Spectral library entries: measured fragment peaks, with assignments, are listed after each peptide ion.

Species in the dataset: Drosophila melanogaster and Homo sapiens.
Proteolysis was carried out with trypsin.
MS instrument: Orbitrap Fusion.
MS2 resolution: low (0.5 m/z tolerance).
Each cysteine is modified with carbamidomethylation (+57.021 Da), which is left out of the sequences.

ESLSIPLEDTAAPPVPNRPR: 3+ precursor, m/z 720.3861
120.1 1
127.2 1
129.1 5
130.1 1
136.1 2
147.2 1
155.1 2
159.1 2
171.1 2
173.2 3
175.2 1
183.2 6
187.1 1
189.1 2
199.1 5 b2-H2O
201.1 2
211.2 2
217.1 4 b2
229.2 1
266.1 1
270.2 1
272.2 1
284.2 2
288.1 1
294.2 2
312.1 5 b3-H2O
313.1 1
320.3 1
330.2 2
340.2 2
354.2 1
363.2 1
364.1 1
371.1 2
381.1 13
382.2 3
398.3 1
399.1 12 b4-H2O
400.1 2 b4-H2O isotope
417.2 2 b4
455.2 2
456.2 1
458.3 2
466.5 6
467.3 4
484.3 2
485.2 1
494.2 3
495.1 1
502.3 3
512.2 2 b5-H2O
530.2 1
537.6 1
538.4 1
544.2 9 y15+++
556.2 1
581.8 1
588.2 8
588.8 9 y11++
622.3 2 y5-NH3
639.4 2
645.9 8 y12++
647.0 2
680.3 1
688.4 1
693.3 1
698.3 2
699.3 1
710.4 7 y13++
711.4 3
736.4 2
759.2 1
767.1 4 y14++
776.3 1
793.7 1
806.4 4 y15-H2O++
807.4 2
815.3 61 y15++
816.0 100
817.9 2
834.4 1
835.4 1
859.3 1
872.1 11 y16++
873.0 3
906.6 1
915.6 26 y17++ or y8-NH3
916.5 8
917.4 2
932.5 4 y8
933.5 2 y8 isotope
972.2 7 y18++
972.8 2
973.5 2
1011.4 1
1015.7 2
Confidence: very high

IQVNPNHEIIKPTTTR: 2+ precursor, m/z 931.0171
131.2 8
157.0 14 y1-H2O
158.0 10
175.0 19 y1
187.0 11
198.9 11
225.1 11 b2-NH3
240.2 8
242.0 39 b2
243.0 10
298.9 9
325.7 10
335.1 12
341.1 24 b3
390.6 9
406.2 8
423.2 9
455.1 25 b4
476.1 9
478.2 16 y4
489.0 10
490.1 8
559.2 8
575.2 94 y5
576.3 21 y5 isotope
598.2 10 y10++
607.6 9
613.2 9
629.0 11
629.9 22
632.0 8
635.2 11
660.6 13
661.6 13
666.3 14 b6
679.1 8
684.1 17
687.2 13
688.1 12
695.9 20
703.6 100 y12++
704.3 59
705.1 20
707.3 12
713.1 8
716.5 13
718.8 9
730.1 8
737.9 24
745.6 9
749.8 9
752.3 23
761.0 33 y13++
761.8 10
767.1 12
790.1 14
802.1 15
808.4 18
810.5 35 y14++
811.5 27
816.4 12 y7
820.5 12
829.3 24
838.6 22
839.5 13
858.4 12
859.2 12
866.1 16
869.8 20
873.9 11
874.8 14
880.7 12
883.1 20
892.1 8
898.1 16
905.6 14
914.5 11
920.1 17
922.5 54
923.3 19
958.5 12
985.3 10
987.6 20
991.1 10
999.0 16
1018.5 10
1028.2 11
1030.6 8
1045.3 10 b9
1046.5 19
1058.4 15 y9
1098.2 11
1160.5 10
1180.3 8
1191.7 8
1195.5 21 y10
1196.7 8 y10 isotope
1231.8 8
1287.5 16
1620.6 8
Confidence: very high

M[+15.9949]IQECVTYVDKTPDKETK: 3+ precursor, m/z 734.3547
129.1 34 y1-H2O
130.0 14
136.0 15 immonium Y
147.1 15 y1
169.1 30
207.1 17
215.1 10
231.2 8 y2-NH3
233.1 100 a2
234.2 7
235.1 17
244.1 14
245.9 7
248.1 24 y2
258.2 10
261.1 17 b2
262.0 11
371.1 7 b3-H2O
389.1 17 b3
390.0 7
410.1 17
418.0 7
436.2 7
454.1 9
473.5 10
474.4 7
499.5 9
505.2 14 y4
522.0 7
556.0 8
571.2 11
580.8 7 y10++
583.3 9
593.2 8
601.1 7
613.9 8
618.0 16
624.7 11
627.3 9
641.8 17
649.2 8
651.1 7
653.2 8
669.6 8
672.2 7
675.9 7
676.8 8
678.0 13 b5
685.1 20
687.8 7
688.8 31
691.4 11
694.4 8
698.2 7
699.3 10 y6-H2O
702.3 14
703.8 13
706.1 11
707.3 35
712.9 41 y12++
714.2 13
715.2 11
716.2 7
717.2 21 y6
718.2 13 y6 isotope
725.1 21
725.8 26
727.9 10
729.4 8
756.4 9
762.4 13 y13++
779.7 12
800.3 7 y7-H2O
818.4 14 y7
819.4 13
842.4 20 y14++
843.2 8
850.4 8
860.6 7
877.4 8
883.3 9
897.6 9
898.3 14
906.9 42 y15++
907.9 11
940.5 8
946.4 14 y8
962.2 47
963.0 28
964.5 8
971.0 77 y16++
971.9 16
975.7 7
976.6 7
992.3 14
1027.6 17 y17++
1032.5 20
1061.4 15 y9
1121.3 16
1160.5 9 y10
Confidence: very high